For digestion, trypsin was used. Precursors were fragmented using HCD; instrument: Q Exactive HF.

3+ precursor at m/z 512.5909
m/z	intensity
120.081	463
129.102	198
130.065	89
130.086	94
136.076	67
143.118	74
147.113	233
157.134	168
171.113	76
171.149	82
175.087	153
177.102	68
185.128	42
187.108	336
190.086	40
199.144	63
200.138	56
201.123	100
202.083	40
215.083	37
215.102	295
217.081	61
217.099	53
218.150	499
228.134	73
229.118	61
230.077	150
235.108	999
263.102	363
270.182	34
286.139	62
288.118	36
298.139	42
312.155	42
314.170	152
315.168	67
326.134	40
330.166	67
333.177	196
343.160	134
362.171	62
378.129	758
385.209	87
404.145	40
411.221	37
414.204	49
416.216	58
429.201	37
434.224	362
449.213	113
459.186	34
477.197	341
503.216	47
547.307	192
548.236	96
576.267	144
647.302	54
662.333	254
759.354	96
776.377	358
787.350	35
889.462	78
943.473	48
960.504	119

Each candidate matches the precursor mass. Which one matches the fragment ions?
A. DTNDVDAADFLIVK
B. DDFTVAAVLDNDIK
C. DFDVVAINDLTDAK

Choose C, DFDVVAINDLTDAK. Matched b and y ions by option: 2 for A, 2 for B and 14 for C.

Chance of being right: 0.99
Assignments:
  235.108 a2
  378.129 b3
  218.150 y2
  120.081 immonium F
  263.102 b2
  434.224 y4
  776.377 y7
  477.197 b4
  187.108 internal-DV-CO
  215.102 internal-DV
  662.333 y6
  147.113 y1
  129.102 y1-H2O
  333.177 y3
  547.307 y5
  157.134 internal-AI-CO
  314.170 internal-DVV
  230.077 internal-ND
  576.267 b5
  343.160 internal-IND
  960.504 y9
  201.123 y2-NH3
  759.354 y7-NH3
  130.086 y1-NH3
  385.209 internal-DVVA
  171.149 internal-VV-CO
  889.462 y8
  171.113 internal-VA
  143.118 internal-VA-CO
  228.134 internal-IN
  315.168 y3-H2O
  330.166 internal-DLT
  199.144 internal-VV
  362.171 internal-FDV
  217.081 internal-TD
  229.118 internal-DL
  416.216 y4-H2O
  200.138 y2-H2O
  647.302 b6
  943.473 y9-NH3
  312.155 internal-DLT-H2O
  185.128 internal-AI
  202.083 internal-ND-CO
  288.118 internal-TDA
  459.186 b4-H2O
  270.182 internal-VVA